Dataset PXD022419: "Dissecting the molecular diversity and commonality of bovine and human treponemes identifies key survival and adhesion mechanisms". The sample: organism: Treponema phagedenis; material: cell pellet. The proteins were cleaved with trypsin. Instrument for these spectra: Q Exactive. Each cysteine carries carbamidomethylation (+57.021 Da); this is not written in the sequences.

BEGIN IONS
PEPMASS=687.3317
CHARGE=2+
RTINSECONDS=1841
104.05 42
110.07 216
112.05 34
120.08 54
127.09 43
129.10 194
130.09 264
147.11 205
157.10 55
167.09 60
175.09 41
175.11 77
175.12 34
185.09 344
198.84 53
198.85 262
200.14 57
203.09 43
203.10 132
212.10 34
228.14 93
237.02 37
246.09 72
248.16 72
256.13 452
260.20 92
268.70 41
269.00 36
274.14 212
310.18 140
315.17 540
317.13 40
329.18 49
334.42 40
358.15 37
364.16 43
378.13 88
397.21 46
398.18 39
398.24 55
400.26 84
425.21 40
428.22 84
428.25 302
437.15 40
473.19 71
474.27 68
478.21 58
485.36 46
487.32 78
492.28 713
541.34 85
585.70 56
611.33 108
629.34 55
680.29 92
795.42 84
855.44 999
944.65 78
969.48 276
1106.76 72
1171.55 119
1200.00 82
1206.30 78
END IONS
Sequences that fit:
  TTAMNPEHPFTK (0.99)
Molecular formula: C60H92N16O19S
Calculated mass: 1372.6445 Da
Precursor mass error: +3.1 ppm
Backbone bonds with an ion: 8 of 11
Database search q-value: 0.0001
From protein: Pyruvate:ferredoxin (Flavodoxin) oxidoreductase (nifJ, A0AAE6IUL6)
Location: 205-216
Measured neutral mass: 1372.649 Da
Order not fixed by the main ion series: P6-E7, P9-F10
Fragment annotation: y7 at 855.44 | y4 at 492.28 | b3-H2O at 256.13 | b2-H2O at 185.09 | y8 at 969.48 | y1-NH3 at 130.09 | imm(H) at 110.07 | b3 at 274.14 | y1 at 147.11 | y1-H2O at 129.10 | b2 at 203.10 | y5-H2O at 611.33 | y7++ at 428.22 | a2 at 175.11 | internal-MN at 246.09 | y2 at 248.16 | y4-H2O at 474.27 | internal-NPEH at 478.21 | y5 at 629.34 | imm(F) at 120.08 | internal-PEH at 364.16 | internal-AM at 203.09 | imm(M) at 104.05 | internal-AM-CO at 175.09 | internal-AMN at 317.13 | internal-NP at 212.10